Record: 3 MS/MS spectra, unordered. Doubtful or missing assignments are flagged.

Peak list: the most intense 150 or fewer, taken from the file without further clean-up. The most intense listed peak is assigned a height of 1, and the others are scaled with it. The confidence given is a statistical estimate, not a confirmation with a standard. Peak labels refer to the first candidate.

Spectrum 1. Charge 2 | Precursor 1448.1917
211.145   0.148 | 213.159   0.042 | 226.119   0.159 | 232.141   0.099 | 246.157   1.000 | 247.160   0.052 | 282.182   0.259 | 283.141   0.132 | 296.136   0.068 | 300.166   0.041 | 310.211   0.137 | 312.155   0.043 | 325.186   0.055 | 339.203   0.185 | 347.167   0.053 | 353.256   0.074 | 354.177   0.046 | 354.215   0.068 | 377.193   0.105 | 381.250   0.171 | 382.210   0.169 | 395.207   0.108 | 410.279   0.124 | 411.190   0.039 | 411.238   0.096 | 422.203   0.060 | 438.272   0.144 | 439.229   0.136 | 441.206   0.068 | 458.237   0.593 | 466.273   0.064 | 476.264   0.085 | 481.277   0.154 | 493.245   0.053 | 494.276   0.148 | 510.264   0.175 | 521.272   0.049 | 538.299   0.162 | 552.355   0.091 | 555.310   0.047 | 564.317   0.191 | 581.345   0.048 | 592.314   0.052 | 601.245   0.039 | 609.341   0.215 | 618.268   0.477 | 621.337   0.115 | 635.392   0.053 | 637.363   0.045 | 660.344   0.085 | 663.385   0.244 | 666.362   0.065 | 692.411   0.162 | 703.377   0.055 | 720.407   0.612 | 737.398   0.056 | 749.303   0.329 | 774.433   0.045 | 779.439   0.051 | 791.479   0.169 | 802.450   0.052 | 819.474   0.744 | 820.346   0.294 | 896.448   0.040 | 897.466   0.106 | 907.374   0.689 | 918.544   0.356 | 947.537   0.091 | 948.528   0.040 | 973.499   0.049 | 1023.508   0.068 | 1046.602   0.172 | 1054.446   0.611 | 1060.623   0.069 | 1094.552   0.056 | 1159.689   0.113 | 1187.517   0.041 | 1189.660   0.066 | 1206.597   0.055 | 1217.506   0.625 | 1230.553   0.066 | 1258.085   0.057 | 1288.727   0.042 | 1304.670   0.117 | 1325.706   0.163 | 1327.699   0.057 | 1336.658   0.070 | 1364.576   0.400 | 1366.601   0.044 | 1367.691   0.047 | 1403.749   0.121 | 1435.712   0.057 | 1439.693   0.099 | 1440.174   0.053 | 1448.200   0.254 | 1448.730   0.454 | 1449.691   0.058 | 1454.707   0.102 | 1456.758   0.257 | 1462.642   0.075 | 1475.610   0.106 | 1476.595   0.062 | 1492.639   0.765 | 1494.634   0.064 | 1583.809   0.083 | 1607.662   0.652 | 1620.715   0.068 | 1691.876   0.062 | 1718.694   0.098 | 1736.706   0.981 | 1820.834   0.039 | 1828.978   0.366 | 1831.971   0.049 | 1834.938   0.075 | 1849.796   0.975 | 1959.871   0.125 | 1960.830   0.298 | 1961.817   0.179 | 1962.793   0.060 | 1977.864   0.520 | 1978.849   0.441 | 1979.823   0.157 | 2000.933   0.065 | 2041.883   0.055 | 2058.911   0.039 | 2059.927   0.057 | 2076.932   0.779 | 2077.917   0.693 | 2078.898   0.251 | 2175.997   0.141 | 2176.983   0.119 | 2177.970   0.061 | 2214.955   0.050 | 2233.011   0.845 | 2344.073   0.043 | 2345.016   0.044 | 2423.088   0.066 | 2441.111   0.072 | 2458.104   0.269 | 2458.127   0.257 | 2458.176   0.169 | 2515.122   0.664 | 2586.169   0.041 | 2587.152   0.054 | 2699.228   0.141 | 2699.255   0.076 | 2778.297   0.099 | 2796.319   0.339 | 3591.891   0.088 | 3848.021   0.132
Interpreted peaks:
* 246.16 = y(2)+
* 458.24 = y(4)+
* 618.27 = y(5)+
* 749.30 = y(6)+
* 820.35 = y(7)+
* 907.37 = y(8)+
* 1054.45 = y(9)+
* 1217.51 = y(10)+
* 1364.58 = y(11)+
* 1492.64 = y(12)+
* 1607.66 = y(13)+
* 1736.71 = y(14)+
* 1849.80 = y(15)+
* 1977.86 = y(16)+
* 2076.93 = y(17)+
* 2176.00 = y(18)+
* 2233.01 = y(19)+
* 2458.13 = y(21)+
* 2515.12 = y(22)+
* 1258.09 = y(22)++
* 2586.17 = y(23)+
* 2699.26 = y(24)+
* 2796.32 = y(25)+
* 310.21 = b(3)+
* 381.25 = b(4)+
* 438.27 = b(5)+
* 663.39 = b(7)+
* 720.41 = b(8)+
* 819.47 = b(9)+
* 918.54 = b(10)+
* 1046.60 = b(11)+
* 1159.69 = b(12)+
* 1288.73 = b(13)+
* 1403.75 = b(14)+
* 441.21 = y(4)-NH3+
* 601.25 = y(5)-NH3+
* 1475.61 = y(12)-NH3+
* 1718.69 = y(14)-H2O+
* 1960.83 = y(16)-NH3+
* 2058.91 = y(17)-H2O+
* 2441.11 = y(21)-NH3+
* 2778.30 = y(25)-H2O+
* 703.38 = b(8)-NH3+
* 802.45 = b(9)-NH3+
* 353.26 = a(4)+
* 410.28 = a(5)+
* 635.39 = a(7)+
* 692.41 = a(8)+
* 791.48 = a(9)+
* 1439.69 = precursor-NH3++
* 1448.20 = precursor++
* 211.15 = int PL
* 226.12 = int PQ
* 282.18 = int PLA
* 283.14 = int GPQ
* 339.20 = int PLAG
* 354.18 = int AGPQ
* 382.21 = int PQGV
* 481.28 = int PQGVV
* 564.32 = int PLAGPQ
* 609.34 = int PQGVVQ
* 247.16 = y(2)+ isotope
* 2059.93 = y(17)-H2O+ isotope
* 2176.98 = y(18)+ isotope
* 2177.97 = y(18)+ 2nd isotope
* 2587.15 = y(23)+ isotope
Candidate sequences:
  VPLAGPQGVVQLEDQFYFSAMC[+57.0215]PDAR: very high, 99%
Molecular formula: C129H195N33O39S2
Calculated mass: 2894.3731 Da
Cleavages seen: 22 of 25
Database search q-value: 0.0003
Order not fixed by the main ion series: P6-Q7, P23-D24, A25-R26

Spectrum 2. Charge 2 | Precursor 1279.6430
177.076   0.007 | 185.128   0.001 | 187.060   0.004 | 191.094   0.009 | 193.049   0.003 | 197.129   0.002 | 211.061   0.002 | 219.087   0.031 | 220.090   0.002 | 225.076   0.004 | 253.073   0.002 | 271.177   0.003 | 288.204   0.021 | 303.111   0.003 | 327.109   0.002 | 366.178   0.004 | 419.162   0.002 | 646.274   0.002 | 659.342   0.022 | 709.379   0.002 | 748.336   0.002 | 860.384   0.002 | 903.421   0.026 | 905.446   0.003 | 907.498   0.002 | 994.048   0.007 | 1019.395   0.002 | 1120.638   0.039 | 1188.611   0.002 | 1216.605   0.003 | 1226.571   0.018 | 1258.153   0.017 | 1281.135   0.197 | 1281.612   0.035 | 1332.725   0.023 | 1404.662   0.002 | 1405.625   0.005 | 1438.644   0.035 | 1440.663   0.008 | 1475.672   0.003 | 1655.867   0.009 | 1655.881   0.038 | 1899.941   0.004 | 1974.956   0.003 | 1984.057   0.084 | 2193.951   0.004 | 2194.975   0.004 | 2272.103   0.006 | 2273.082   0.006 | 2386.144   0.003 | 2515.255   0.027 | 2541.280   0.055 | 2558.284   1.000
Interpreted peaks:
* 288.20 = y(2)+
* 1120.64 = y(10)+
* 1332.73 = y(12)+
* 1655.88 = y(15)+
* 1984.06 = y(18)+
* 646.27 = b(6)+
* 903.42 = b(8)+
* 1226.57 = b(11)+
* 1438.64 = b(13)+
* 271.18 = y(2)-NH3+
* 2558.28 = precursor+
Candidate sequences:
  [+42.0106]-SQTTDATRPPEPDFTVITAAELR: low, 60%

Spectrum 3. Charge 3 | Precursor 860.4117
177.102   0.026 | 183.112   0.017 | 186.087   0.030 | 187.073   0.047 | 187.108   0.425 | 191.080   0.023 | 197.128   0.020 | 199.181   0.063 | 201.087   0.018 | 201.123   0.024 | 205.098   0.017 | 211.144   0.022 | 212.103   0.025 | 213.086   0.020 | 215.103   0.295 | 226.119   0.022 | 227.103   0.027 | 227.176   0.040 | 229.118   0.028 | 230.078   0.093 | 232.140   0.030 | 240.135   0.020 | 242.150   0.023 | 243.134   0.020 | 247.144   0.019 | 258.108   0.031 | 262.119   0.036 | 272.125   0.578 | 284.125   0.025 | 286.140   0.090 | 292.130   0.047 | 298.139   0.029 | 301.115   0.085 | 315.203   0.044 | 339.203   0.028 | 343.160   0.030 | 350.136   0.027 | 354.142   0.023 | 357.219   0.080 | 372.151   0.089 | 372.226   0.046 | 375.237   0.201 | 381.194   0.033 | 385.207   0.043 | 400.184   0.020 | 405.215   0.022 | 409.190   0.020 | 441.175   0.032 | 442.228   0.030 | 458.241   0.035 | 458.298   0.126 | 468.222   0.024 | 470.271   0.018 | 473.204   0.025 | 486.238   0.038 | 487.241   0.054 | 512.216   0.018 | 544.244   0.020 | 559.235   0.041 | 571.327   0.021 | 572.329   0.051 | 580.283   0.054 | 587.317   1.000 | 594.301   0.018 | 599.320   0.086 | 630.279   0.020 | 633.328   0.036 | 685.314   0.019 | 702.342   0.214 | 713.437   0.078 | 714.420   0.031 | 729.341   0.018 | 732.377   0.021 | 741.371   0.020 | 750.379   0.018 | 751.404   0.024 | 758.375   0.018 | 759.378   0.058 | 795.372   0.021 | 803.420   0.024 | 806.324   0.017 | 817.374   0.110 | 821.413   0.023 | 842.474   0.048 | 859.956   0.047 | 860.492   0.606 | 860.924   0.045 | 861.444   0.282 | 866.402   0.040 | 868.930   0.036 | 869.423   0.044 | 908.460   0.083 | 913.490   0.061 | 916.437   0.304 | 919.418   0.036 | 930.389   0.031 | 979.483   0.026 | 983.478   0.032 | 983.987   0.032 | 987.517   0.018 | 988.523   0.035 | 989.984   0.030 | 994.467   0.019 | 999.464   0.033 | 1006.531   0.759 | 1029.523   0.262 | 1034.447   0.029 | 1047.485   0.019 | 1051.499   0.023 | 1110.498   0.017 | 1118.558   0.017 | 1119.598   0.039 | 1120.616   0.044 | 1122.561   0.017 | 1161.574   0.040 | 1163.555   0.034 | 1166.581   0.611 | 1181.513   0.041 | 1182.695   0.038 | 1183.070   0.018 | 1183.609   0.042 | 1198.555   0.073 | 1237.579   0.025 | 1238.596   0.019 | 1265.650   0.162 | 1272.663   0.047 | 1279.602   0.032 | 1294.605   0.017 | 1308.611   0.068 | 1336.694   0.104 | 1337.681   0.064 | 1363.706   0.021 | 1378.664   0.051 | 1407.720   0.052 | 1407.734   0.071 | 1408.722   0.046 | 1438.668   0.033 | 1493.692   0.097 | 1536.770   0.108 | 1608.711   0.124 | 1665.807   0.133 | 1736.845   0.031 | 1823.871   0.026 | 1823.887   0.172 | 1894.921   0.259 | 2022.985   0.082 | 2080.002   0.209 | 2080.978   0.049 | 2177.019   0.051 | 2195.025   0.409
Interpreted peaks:
* 375.24 = y(3)+
* 587.32 = y(5)+
* 702.34 = y(6)+
* 817.37 = y(7)+
* 409.19 = y(7)++
* 916.44 = y(8)+
* 1029.52 = y(9)+
* 1166.58 = y(10)+
* 1265.65 = y(11)+
* 633.33 = y(11)++
* 1336.69 = y(12)+
* 1407.72 = y(13)+
* 1536.77 = y(14)+
* 1665.81 = y(15)+
* 1736.85 = y(16)+
* 868.93 = y(16)++
* 1823.87 = y(17)+
* 1894.92 = y(18)+
* 983.48 = y(19)++
* 2022.99 = y(20)+
* 2080.00 = y(21)+
* 2195.03 = y(22)+
* 1183.07 = y(24)++
* 215.10 = b(2)+
* 272.13 = b(3)+
* 385.21 = b(4)+
* 685.31 = b(8)+
* 343.16 = y(6)-NH3++
* 400.18 = y(7)-H2O++
* 2177.02 = y(22)-H2O+
* 187.11 = a(2)+
* 183.11 = int LS-H2O
* 186.09 = int GGA
* 201.09 = int AE
* 201.12 = int LS
* 213.09 = int DP
* 229.12 = int ID
* 230.08 = int DGG
* 242.15 = int AAV
* 286.14 = int GID
* 301.12 = int DGGA
* 983.99 = y(19)++ isotope
* 1408.72 = y(13)+ isotope
Candidate sequences:
  DVGIDGGAASAEEAAVHIVDDPDLSR: very high, 99%
Molecular formula: C107H171N31O43
Calculated mass: 2578.2147 Da
Cleavages seen: 21 of 25
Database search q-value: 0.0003
Order not fixed by the main ion series: D1-V2, P22-D23, L24-R26

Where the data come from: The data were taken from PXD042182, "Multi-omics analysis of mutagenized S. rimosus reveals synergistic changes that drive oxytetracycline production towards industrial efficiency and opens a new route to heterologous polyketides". Material from Streptomyces rimosus subsp. rimosus was analysed. Proteins were digested with trypsin. Spectrometer: Q Exactive HF. Fragments with a clear isotope pattern were recalculated as singly charged ions.